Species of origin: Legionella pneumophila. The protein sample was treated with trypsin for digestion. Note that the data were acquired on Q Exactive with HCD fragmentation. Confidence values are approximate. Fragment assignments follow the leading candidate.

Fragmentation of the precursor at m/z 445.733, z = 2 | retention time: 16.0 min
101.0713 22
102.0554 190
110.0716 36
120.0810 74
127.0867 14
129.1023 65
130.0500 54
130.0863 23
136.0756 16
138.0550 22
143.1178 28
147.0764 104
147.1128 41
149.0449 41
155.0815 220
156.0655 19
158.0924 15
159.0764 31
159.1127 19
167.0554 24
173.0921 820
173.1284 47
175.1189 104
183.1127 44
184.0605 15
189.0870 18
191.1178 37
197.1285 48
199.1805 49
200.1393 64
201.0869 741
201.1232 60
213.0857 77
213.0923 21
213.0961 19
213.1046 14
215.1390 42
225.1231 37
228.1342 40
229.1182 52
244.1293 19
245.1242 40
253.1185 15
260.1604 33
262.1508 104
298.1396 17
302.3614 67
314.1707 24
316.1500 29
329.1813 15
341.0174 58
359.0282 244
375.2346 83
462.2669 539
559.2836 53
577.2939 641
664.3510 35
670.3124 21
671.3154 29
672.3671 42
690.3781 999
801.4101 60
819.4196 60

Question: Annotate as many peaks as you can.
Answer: 102.06 E immonium | 158.09 y1-NH3 | 173.09 a2 | 173.13 int. SL-CO | 175.12 y1 | 183.11 int. SL-H2O | 201.09 b2 | 201.12 int. SL | 229.12 int. LD | 245.12 y2-NH3 | 262.15 y2 | 298.14 int. LDS-H2O | 314.17 b3 | 316.15 int. LDS | 375.23 y3 | 462.27 y4 | 559.28 y5-H2O | 577.29 y5 | 672.37 y6-H2O | 690.38 y6 | 801.41 y7-H2O | 819.42 y7

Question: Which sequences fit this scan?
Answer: AELDSLSR
Probability: 99%
Other possibilities: none

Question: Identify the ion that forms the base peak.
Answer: m/z 690.3781 is assigned as y6, that is, the last 6 residues (LDSLSR), charge 1+.